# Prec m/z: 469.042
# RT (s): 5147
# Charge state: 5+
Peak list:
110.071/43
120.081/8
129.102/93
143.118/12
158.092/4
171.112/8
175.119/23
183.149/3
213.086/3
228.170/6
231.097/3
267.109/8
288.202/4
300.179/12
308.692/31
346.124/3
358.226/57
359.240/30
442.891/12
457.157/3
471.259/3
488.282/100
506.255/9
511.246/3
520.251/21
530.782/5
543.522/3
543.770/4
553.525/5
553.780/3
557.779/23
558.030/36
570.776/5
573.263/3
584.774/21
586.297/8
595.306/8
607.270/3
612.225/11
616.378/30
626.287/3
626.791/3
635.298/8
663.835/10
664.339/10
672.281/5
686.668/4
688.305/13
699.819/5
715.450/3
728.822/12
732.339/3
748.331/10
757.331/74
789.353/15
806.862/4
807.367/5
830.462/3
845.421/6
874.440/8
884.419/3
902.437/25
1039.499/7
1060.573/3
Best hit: LGLMRDDTLHETEDVKEAIR, 0.99
Formula: C98H165N29O35S | Theoretical neutral mass: 2340.1744 Da | Explained intensity: 52% | Bonds covered: 12 of 19 | Protein's organism: Mus musculus | Precursor neutral mass: 2340.174 Da | Order taken from the database: L1-G2, M4-T8, T12-D14
What each peak is:
- y1+, 175.119
- y2+, 288.202
- y3+, 359.240
- y4+, 488.282
- y5+, 616.378
- y5++, 308.692
- y6+, 715.450
- y6++, 358.226
- y9++, 530.782
- y10++, 595.306
- y11++, 663.835
- y11+++, 442.891
- y17+++, 686.668
- b2+, 171.112
- b8+, 902.437
- y1-NH3+, 158.092
- y4-NH3+, 471.259
- y5-NH3++, 300.179
- y10-H2O++, 586.297
- a2+, 143.118
- a8+, 874.440
- internal ET-H2O, 213.086
- internal VK, 228.170
- internal ET, 231.097
- internal HE, 267.109
- internal TED, 346.124
- H immonium, 110.071
- y11++ M+1, 664.339

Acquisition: Taxon: Mus musculus. Protein cleavage by trypsin.